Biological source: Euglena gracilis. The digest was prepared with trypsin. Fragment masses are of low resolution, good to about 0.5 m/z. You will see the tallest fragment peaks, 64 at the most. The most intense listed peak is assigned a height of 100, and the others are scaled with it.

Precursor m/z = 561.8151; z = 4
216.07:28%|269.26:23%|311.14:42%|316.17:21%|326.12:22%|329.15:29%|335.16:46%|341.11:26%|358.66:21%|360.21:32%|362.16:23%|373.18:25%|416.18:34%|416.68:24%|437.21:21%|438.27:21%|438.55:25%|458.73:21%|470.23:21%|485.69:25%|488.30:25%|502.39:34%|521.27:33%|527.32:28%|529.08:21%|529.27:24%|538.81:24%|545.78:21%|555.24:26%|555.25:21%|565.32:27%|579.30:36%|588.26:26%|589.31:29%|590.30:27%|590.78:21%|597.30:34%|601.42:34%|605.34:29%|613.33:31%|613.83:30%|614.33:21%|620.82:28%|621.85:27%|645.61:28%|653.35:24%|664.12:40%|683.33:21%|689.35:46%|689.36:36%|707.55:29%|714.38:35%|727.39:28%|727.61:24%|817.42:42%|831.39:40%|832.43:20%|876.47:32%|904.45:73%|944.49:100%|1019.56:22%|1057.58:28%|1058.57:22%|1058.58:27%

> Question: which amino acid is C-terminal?
Lysine (K).

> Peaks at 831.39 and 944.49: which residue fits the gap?
The spacing comes out at 113.10. That corresponds to leucine or isoleucine (L/I), residue mass 113.08.

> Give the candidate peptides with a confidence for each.
M[+15.9949]KHIAAYLLVALSGATPSKEK
Chance of being right: 99%

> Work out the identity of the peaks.
b8 = 944.49, y9 = 904.45, y6 = 689.35, b6²⁺ = 335.16, y8 = 817.42, b7 = 831.39, b10²⁺ or b5-H2O = 579.30, b13²⁺ = 714.38, b5 = 597.30, b7²⁺ = 416.18, b11-H2O²⁺ or y18-H2O³⁺ = 605.34, y14²⁺ = 707.55, b9 = 1057.58, y5 = 588.26, b9²⁺ = 529.27, b9 M+1 = 1058.57, b7 M+1 = 832.43

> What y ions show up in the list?
y5, y6, y8, y9 and y14.

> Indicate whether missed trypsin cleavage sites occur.
The sequence shows 2: after K2 and K19.

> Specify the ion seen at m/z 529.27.
What appears at m/z 529.27 is b9²⁺, namely the first 9 residues (MKHIAAYLL), charge 2+.

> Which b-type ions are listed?
b5, b6, b7, b8, b9 and b13.